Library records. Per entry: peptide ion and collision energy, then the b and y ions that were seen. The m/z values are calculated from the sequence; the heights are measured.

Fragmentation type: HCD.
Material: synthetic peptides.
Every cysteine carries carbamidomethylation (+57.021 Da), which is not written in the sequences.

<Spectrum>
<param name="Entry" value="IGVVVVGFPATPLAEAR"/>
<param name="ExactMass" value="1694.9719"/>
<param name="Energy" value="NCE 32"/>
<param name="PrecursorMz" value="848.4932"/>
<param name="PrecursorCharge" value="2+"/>
<mz_values>171.113 175.119 246.156 270.181 369.250 375.199 463.259 468.318 559.320 567.386 624.408 656.373 757.420 771.476 828.457 925.510 1072.579 1129.600 1228.668 1327.737 1426.805</mz_values>
<intensity_values>5 10 7 31 33 2 3 22 4 3 1 11 5 3 4 100 19 88 46 21 3</intensity_values>
<label>"b2" "y1" "y2" "b3" "b4" "y3" "y9 2+" "b5" "y5" "b6" "b7" "y6" "y7" "b8" "y8" "y9" "y10" "y11" "y12" "y13" "y14"</label>
</Spectrum>

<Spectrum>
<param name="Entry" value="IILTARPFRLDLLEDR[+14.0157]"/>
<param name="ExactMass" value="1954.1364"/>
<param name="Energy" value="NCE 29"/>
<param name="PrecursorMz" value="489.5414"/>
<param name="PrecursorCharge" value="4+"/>
<mz_values>189.135 227.175 304.162 539.302 576.997 614.691 644.356 659.372</mz_values>
<intensity_values>4 4 2 8 100 45 2 3</intensity_values>
<label>"y1" "b2" "y2" "y13 3+" "y14 3+" "y15 3+" "y10 2+" "y5"</label>
</Spectrum>

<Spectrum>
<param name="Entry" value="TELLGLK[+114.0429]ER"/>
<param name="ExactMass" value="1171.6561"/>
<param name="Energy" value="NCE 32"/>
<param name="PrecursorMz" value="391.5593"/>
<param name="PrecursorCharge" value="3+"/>
<mz_values>175.119 231.098 273.653 304.162 330.195 344.182 415.248 514.287 546.299 659.383 716.405 829.489</mz_values>
<intensity_values>23 56 3 34 10 13 5 2 69 67 100 29</intensity_values>
<label>"y1" "b2" "y3 2+" "y2" "y4 2+" "b3" "y6 2+" "b5" "y3" "y4" "y5" "y6"</label>
</Spectrum>

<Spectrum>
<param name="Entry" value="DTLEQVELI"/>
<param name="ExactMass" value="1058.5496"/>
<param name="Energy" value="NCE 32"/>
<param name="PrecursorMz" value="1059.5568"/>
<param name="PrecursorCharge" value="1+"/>
<mz_values>132.102 217.082 245.186 330.166 374.229 459.209 587.267 601.356 686.336 815.378 928.462</mz_values>
<intensity_values>4 31 13 47 3 100 60 3 53 19 3</intensity_values>
<label>"y1" "b2" "y2" "b3" "y3" "b4" "b5" "y5" "b6" "b7" "b8"</label>
</Spectrum>

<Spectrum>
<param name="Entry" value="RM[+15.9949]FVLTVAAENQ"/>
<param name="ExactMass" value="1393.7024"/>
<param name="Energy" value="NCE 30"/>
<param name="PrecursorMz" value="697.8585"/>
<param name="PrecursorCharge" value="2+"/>
<mz_values>147.076 261.119 382.710 390.162 432.244 451.212 461.199 467.763 503.281 532.236 550.281 567.802 631.305 663.365 764.412 863.481 934.518 1005.555 1134.598 1248.641</mz_values>
<intensity_values>90 100 17 12 46 3 11 87 17 12 14 4 4 35 48 100 91 68 66 26</intensity_values>
<label>"y1" "y2" "b6 2+" "y3" "b7 2+" "b3" "y4" "b8 2+" "b9 2+" "y5" "b4" "b10 2+" "y6" "b5" "b6" "b7" "b8" "b9" "b10" "b11"</label>
</Spectrum>

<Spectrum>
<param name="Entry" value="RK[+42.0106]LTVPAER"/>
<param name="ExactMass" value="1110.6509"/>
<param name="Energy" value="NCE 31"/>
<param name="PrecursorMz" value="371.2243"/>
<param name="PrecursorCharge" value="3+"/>
<mz_values>164.111 175.119 236.629 271.176 304.162 327.214 375.199 440.298 472.251 541.346 571.320 640.414</mz_values>
<intensity_values>4 26 35 8 8 17 36 14 100 43 2 9</intensity_values>
<label>"b2 2+" "y1" "y4 2+" "b4 2+" "y2" "b2" "y3" "b3" "y4" "b4" "y5" "b5"</label>
</Spectrum>

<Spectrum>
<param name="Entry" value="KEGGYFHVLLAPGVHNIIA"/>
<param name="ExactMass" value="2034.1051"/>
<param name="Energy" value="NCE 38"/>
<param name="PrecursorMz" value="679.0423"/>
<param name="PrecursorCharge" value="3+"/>
<mz_values>203.139 258.145 410.193 459.727 516.269 535.251 567.325 572.811 608.330 682.320 685.367 734.901 819.378 820.468 891.505 918.447 1004.589 1031.531 1117.673 1144.615 1215.652</mz_values>
<intensity_values>5 3 100 45 23 6 7 11 12 44 8 7 30 9 3 7 2 4 2 3 6</intensity_values>
<label>"y2" "b2" "b7 2+" "b8 2+" "b9 2+" "b5" "y5" "b10 2+" "b11 2+" "b6" "b13 2+" "b14 2+" "b7" "y8" "y9" "b8" "y10" "b9" "y11" "b10" "b11"</label>
</Spectrum>